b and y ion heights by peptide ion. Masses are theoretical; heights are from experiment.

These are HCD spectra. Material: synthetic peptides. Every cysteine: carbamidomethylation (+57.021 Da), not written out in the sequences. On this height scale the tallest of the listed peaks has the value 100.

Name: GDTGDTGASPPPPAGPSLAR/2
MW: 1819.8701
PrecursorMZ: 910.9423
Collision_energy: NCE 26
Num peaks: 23
274.10 3 b3
446.15 2 b5
481.77 4 y10(2+)
530.30 35 y11(2+)
543.32 3 y5
547.20 4 b6
573.82 2 y12(2+)
600.35 5 y6
604.22 2 b7
675.26 8 b8
688.37 2 y15(2+)
762.29 22 b9
768.44 4 y8
859.34 3 b10
865.49 9 y9
956.40 2 b11
962.54 20 y10
1059.59 100 y11
1146.63 26 y12
1217.66 4 y13
1221.54 1 b14
1274.69 8 y14
1375.73 2 y15

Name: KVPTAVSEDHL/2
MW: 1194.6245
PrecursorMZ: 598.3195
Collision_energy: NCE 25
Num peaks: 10
228.17 28 b2
484.74 100 y9(2+)
532.77 10 b10(2+)
534.27 10 y10(2+)
600.26 7 y5
699.33 3 y6
770.37 7 y7
871.42 3 y8
968.47 100 y9
1067.54 7 y10

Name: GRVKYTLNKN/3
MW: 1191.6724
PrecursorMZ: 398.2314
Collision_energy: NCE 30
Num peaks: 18
133.06 64 y1
214.13 33 b2
261.16 32 y2
302.68 56 b5(2+)
313.20 20 b3
353.21 11 b6(2+)
375.20 40 y3
409.75 11 b7(2+)
441.29 100 b4
466.77 7 b8(2+)
488.28 29 y4
530.82 11 b9(2+)
589.33 27 y5
604.36 14 b5
705.40 8 b6
752.39 8 y6
818.49 12 b7
932.53 13 b8

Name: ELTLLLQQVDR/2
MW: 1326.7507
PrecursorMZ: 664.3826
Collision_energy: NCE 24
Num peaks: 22
175.12 8 y1
243.13 17 b2
290.15 15 y2
344.18 22 b3
379.71 1 y6(2+)
389.21 12 y3
436.25 5 y7(2+)
457.27 18 b4
492.80 5 y8(2+)
517.27 27 y4
543.32 13 y9(2+)
570.35 21 b5
599.86 1 y10(2+)
645.33 63 y5
683.43 8 b6
758.42 100 y6
811.49 2 b7
871.50 62 y7
939.55 2 b8
984.58 20 y8
1038.62 2 b9
1085.63 25 y9

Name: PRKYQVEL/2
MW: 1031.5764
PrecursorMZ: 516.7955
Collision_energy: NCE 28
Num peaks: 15
132.10 10 y1
254.16 6 b2
261.14 9 y2
337.19 8 b5(2+)
360.21 4 y3
382.26 4 b3
386.73 42 b6(2+)
451.25 100 b7(2+)
488.27 1 y4
545.32 7 b4
673.38 32 b5
772.45 41 b6
779.43 2 y6
901.49 10 b7
935.53 2 y7

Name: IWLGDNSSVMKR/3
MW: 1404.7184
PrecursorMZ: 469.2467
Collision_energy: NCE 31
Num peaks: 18
175.12 36 y1
300.17 45 b2
303.21 7 y2
310.68 2 y5(2+)
354.20 5 y6(2+)
411.22 16 y7(2+)
434.25 16 y3
468.73 16 y8(2+)
497.24 70 y9(2+)
533.32 13 y4
553.78 100 y10(2+)
620.35 25 y5
646.82 23 y11(2+)
707.39 21 y6
821.43 10 y7
936.46 9 y8
993.48 35 y9
1106.56 4 y10